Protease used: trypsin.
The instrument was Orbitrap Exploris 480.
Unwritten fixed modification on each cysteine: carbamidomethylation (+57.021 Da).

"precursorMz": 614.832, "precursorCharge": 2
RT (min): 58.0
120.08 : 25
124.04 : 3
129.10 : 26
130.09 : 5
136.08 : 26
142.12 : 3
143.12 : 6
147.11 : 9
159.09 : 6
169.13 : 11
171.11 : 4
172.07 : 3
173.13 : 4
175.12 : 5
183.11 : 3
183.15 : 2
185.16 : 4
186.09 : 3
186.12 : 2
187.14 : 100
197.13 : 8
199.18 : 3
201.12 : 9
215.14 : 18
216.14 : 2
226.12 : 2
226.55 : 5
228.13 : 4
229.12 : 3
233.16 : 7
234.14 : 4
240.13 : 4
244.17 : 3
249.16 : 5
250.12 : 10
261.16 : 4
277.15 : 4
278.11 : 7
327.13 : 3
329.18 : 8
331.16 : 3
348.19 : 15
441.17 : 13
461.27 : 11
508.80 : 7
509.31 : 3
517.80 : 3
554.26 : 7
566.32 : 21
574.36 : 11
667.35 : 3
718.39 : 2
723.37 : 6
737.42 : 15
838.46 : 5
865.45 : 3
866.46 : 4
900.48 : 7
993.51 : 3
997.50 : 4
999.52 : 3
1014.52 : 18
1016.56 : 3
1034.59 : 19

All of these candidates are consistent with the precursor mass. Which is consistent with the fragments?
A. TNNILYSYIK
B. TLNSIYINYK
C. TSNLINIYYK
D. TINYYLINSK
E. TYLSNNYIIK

TINYYLINSK, option D.

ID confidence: 0.99
Fragment annotation:
| m/z | ion |
|---|---|
| 187.14 | a2 |
| 129.10 | y1-H2O |
| 136.08 | Imm-Y |
| 1014.52 | y8 |
| 215.14 | b2 |
| 737.42 | y6 |
| 348.19 | y3 |
| 441.17 | internal NYY |
| 574.36 | y5 |
| 461.27 | y4 |
| 250.12 | internal NY-CO |
| 147.11 | y1 |
| 329.18 | b3 |
| 197.13 | b2-H2O |
| 278.11 | internal NY |
| 900.48 | y7 |
| 554.26 | internal INYY |
| 130.09 | y1-NH3 |
| 249.16 | internal YL-CO |
| 997.50 | y8-NH3 |
| 234.14 | y2 |
| 228.13 | internal IN |
| 277.15 | internal YL |
| 331.16 | y3-NH3 |